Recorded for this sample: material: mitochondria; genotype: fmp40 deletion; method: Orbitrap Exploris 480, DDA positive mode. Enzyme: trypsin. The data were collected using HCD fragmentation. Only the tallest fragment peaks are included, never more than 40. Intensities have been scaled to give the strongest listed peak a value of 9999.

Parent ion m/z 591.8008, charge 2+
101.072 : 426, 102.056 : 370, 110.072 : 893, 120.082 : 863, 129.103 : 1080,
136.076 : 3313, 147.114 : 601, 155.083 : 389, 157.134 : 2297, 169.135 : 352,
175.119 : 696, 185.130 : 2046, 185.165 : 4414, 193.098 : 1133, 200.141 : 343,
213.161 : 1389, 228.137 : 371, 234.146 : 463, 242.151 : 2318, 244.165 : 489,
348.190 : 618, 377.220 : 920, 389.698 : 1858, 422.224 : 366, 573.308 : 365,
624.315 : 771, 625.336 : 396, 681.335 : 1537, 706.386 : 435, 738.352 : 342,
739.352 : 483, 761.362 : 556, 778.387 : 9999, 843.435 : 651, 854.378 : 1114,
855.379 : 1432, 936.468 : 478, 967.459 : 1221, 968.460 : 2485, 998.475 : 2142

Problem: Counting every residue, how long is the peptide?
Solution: The peptide has 11 residues.

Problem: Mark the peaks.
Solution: 101.072 [Imm-Q] | 120.082 [Imm-F] | 136.076 [Imm-Y] | 155.083 [PG internal] | 157.134 [a2] | 175.119 [y1] | 185.130 [b2] | 242.151 [b3] | 389.698 [y7++] | 624.315 [y5] | 681.335 [y6] | 761.362 [y7-NH3] | 778.387 [y7] | 998.475 [y9]

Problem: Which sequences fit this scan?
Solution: ALGYPGFSQSR (confidence 99%)